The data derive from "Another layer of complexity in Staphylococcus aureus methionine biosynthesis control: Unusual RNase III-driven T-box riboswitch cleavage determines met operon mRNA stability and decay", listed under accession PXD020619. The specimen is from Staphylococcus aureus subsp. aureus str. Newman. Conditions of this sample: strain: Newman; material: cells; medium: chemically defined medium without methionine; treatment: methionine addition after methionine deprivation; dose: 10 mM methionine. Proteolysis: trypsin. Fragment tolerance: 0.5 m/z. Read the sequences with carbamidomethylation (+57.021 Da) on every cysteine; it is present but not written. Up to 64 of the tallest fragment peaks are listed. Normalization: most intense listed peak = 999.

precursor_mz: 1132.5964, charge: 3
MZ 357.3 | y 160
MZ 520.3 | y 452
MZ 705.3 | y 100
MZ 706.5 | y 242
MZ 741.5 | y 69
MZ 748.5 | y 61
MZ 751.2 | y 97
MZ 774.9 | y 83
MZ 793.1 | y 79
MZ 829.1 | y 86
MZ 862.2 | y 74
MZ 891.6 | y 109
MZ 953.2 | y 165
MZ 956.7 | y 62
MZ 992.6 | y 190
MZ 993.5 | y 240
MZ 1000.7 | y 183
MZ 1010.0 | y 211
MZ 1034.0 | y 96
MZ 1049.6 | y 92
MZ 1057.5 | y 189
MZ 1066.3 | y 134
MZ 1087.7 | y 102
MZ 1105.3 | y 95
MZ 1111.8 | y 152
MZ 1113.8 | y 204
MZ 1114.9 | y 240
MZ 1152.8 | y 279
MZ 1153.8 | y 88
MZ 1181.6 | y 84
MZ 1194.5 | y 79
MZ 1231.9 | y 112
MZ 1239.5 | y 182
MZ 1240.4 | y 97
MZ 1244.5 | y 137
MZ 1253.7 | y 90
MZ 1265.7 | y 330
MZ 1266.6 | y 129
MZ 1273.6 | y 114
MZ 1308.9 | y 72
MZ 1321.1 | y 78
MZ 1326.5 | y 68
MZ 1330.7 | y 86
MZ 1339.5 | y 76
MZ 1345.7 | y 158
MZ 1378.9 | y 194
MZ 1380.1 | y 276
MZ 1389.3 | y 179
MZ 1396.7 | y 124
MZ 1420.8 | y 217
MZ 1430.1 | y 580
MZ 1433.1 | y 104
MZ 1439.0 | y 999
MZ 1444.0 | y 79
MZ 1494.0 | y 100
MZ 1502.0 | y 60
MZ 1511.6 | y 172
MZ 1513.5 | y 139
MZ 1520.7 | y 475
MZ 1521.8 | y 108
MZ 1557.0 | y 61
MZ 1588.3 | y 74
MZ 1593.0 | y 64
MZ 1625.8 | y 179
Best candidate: DYDKLINGALNILSSEGTLLLCTNASVYPLK
Confidence in the match: 0.99
Alternatives: none close
PTMs: only the fixed ones; Elemental formula: C151H247N37O49S; Calculated mass: 3394.7694 Da; Precursor mass error: -0.6 ppm; Explained intensity: 55%; Bonds covered: 17 of 30; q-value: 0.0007; Protein's organism: Staphylococcus aureus; Order not shown by the fragments: D1-D3, K4-I6, N7-G8, A9-I12, S14-G17, N24-A25, P29-L30
Matched peaks:
357.3  y3
520.3  y4
706.5  y6
748.5  b6
891.6  y8
953.2  b18++
992.6  y9
1000.7  b19-H2O++
1010.0  b19++
1034.0  y19++ or y29-H2O+++
1066.3  b20++
1113.8  b21-H2O++
1152.8  y10
1153.8  y10 isotope
1239.5  y23++
1265.7  y11
1266.6  y11 isotope
1330.7  b12
1345.7  b25++
1378.9  y12
1389.3  b26++
1439.0  b27++
1444.0  b13
1502.0  y28++
1520.7  b28++
1593.0  y14
1625.8  b30++